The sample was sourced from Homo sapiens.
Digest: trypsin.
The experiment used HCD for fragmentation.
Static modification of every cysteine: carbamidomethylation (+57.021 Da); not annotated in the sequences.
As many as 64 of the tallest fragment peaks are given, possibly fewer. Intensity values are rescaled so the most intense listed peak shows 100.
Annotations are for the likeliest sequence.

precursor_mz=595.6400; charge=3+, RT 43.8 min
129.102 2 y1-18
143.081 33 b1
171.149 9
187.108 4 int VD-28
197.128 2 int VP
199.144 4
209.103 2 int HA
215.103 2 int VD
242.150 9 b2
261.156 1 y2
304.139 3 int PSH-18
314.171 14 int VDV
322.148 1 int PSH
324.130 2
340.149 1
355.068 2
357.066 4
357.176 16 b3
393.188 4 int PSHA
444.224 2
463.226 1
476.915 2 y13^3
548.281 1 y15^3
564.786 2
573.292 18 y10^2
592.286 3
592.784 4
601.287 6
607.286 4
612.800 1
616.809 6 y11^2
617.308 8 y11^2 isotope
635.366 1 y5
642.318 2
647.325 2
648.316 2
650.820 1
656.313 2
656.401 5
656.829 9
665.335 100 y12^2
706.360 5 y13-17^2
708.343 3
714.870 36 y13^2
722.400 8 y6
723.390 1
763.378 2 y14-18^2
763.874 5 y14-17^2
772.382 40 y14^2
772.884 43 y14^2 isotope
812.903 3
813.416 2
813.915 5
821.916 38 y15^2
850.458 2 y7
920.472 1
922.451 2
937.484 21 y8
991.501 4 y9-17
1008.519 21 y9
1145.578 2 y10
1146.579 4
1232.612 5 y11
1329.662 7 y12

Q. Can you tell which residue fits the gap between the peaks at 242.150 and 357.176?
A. For a gap of 115.026, the match is aspartate (D), with residue mass 115.027.

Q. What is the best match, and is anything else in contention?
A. (+43.01)-VVDVPSHASQSARFNK
Match confidence: near certain, 99%
Close rivals: none close